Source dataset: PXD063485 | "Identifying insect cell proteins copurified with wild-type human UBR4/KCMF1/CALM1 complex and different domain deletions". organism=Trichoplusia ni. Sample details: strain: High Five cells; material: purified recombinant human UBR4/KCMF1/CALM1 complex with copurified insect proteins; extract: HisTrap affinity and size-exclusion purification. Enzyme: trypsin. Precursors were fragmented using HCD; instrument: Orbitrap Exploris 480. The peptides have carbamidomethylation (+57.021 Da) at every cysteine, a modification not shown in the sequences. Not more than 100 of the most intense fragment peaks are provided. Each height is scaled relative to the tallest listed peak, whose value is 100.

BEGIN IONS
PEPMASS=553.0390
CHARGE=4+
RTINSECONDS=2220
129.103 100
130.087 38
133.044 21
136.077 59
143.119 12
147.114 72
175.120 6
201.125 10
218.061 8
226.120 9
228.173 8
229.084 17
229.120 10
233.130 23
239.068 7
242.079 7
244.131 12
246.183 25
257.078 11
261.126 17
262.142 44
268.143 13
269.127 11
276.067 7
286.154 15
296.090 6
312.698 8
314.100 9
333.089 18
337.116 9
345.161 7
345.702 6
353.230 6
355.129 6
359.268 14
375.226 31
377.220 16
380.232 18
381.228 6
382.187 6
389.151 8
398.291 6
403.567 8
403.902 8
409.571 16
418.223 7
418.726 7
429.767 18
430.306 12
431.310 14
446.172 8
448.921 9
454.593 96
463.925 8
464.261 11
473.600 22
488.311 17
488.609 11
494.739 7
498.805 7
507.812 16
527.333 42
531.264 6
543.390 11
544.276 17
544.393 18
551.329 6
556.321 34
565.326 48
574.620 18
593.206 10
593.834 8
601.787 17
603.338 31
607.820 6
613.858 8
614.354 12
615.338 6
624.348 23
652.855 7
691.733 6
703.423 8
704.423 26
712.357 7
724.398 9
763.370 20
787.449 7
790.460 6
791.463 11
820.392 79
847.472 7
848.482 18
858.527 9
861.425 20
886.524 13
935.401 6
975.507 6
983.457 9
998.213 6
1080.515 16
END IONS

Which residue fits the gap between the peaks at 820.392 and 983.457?
The spacing of 163.065 matches tyrosine (Y), whose residue mass is 163.063.

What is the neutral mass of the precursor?
Subtract 1.00728 from the m/z and multiply the result by 4: 2208.127 Da.

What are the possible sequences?
ERLKPYVKDPYGCDLLDK
ID confidence: almost certain

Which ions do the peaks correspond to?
[(147.114, "y1"), (262.142, "y2"), (375.226, "y3"), (488.311, "y4"), (603.338, "y5"), (763.370, "y6"), (382.187, "y6++"), (820.392, "y7"), (983.457, "y8"), (1080.515, "y9"), (286.154, "b2"), (527.333, "b4"), (312.698, "b5++"), (787.449, "b6"), (886.524, "b7"), (507.812, "b8++"), (565.326, "b9++"), (377.220, "b9+++"), (613.858, "b10++"), (409.571, "b10+++"), (463.925, "b11+++"), (861.425, "b14++"), (574.620, "b14+++"), (129.103, "y1-H2O"), (130.087, "y1-NH3"), (244.131, "y2-H2O"), (268.143, "b2-H2O"), (269.127, "b2-NH3"), (381.228, "b3-H2O"), (498.805, "b8-H2O++"), (556.321, "b9-H2O++"), (858.527, "a7"), (201.125, "internal DL-CO"), (218.061, "internal GC"), (228.173, "internal VK"), (229.120, "internal DL"), (233.130, "internal PY-CO"), (261.126, "internal PY"), (276.067, "internal CD"), (333.089, "internal GCD"), (389.151, "internal CDL"), (398.291, "internal RLK"), (446.172, "internal GCDL"), (593.206, "internal PYGCD"), (133.044, "Imm-C(cam)"), (136.077, "Imm-Y"), (464.261, "b11+++ isotope"), (614.354, "b10++ isotope")]